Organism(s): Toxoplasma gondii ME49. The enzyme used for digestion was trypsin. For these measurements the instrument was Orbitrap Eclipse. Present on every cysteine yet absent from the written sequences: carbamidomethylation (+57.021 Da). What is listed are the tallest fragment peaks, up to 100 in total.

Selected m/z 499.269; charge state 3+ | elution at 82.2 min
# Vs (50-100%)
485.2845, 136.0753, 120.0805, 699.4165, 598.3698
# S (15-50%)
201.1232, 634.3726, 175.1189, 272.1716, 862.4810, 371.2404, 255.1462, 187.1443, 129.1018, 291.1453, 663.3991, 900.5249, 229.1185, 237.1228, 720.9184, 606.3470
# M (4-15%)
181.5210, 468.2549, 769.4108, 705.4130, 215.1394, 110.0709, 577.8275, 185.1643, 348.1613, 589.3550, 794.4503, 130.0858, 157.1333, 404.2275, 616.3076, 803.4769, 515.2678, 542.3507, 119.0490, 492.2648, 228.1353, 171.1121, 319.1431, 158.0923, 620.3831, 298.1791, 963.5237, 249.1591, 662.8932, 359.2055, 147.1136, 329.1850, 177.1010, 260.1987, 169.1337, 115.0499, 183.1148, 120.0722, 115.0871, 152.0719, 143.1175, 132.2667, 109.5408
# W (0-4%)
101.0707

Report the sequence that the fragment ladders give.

With a charge of 3+, the precursor at m/z 499.269 amounts to 1494.785 Da as a neutral molecule.

Take water plus a proton (19.018) as the start and read the y series from the C-terminus:
y1 175.1189: +156.1011 = R
y2 272.1716: +97.0527 = P
y3 371.2404: +99.0688 = V
y4 485.2845: +114.0441 = N
y5 598.3698: +113.0853 = L/I
y6 699.4165: +101.0467 = T
y7 862.4810: +163.0645 = Y
y8 963.5237: +101.0427 = T
MH+ - last y ion: 532.27 = a stretch of undetermined residues

From the N-terminus, the b series, with one proton (1.007) as its origin:
b 115.0499: +114.0426 = a gap consistent with N, or G + G
b 319.1431: +204.0932 = a gap (could be F + G, in either order)

Given the precursor mass, the b ion at 319.1431 and the y ion at 963.5237 break bonds that are 214.13 apart: a gap (could be L/I + T, in either order)

Partial sequence: <114.0426><204.0932><214.13>TYTLNVPR. I and L are not distinguished.

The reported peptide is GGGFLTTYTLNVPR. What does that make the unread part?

GG accounts for the 114.0426 gap (calc. 114.043).
GF accounts for the 204.0932 gap (calc. 204.090).
LT accounts for the 214.13 gap (calc. 214.132).
The peptide's calculated mass is 1494.783 Da.

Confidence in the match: near certain
Fragment annotation: 115.05 [b2] | 120.08 [Imm-F] | 136.08 [Imm-Y] | 158.09 [y1-NH3] | 175.12 [y1] | 187.14 [internal LT-CO] | 215.14 [internal LT] | 228.14 [internal LN] | 255.15 [y2-NH3] | 272.17 [y2] | 291.15 [a4] | 319.14 [b4] | 329.19 [internal TLN] | 371.24 [y3] | 468.25 [y4-NH3] | 485.28 [y4] | 515.27 [b6-H2O] | 598.37 [y5] | 616.31 [b7-H2O] | 699.42 [y6] | 862.48 [y7] | 963.52 [y8]